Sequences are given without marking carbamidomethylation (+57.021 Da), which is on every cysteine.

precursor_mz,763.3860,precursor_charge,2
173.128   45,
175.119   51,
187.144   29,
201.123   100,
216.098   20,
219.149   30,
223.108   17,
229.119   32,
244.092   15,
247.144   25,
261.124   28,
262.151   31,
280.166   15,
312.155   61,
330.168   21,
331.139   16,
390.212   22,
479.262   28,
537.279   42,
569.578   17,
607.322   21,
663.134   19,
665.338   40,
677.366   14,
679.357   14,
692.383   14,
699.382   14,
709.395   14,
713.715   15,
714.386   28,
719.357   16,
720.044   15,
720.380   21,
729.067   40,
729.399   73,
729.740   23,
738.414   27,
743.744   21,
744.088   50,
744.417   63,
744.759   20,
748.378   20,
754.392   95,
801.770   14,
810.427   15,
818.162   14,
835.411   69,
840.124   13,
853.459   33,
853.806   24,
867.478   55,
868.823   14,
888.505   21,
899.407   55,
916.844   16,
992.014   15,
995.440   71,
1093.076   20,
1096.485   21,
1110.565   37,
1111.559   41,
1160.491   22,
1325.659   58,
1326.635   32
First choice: TVSQNEIFQGQFK, high, 99%
Mods: none; Elemental formula: C68H104N18O22; Monoisotopic mass: 1524.7573 Da; Precursor mass error: +0.1 ppm; Share of listed intensity explained: 24%; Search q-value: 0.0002; Protein match: Cam1-1p (CAM1-1, A0A1D8PNN8); Residues: 188-200; Neutral mass: 1524.757 Da; Order not shown by the fragments: T1-V2, S3-Q4, N5-E6, G10-K13
Peak labels:
* 173.128 = a2
* 201.123 = b2
* 479.262 = y4
* 607.322 = y5
* 754.392 = y6
* 867.478 = y7
* 1110.565 = y9
* 1111.559 = y9 13C
* 1325.659 = y11

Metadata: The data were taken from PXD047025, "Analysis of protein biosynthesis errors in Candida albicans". Derived from Candida albicans. Sample details: strain: T0; genotype: wild type; material: cells; medium: YPD; time: exponential phase (OD 1.0-1.5). The protein sample was treated with trypsin for digestion. Spectrometer: Q Exactive.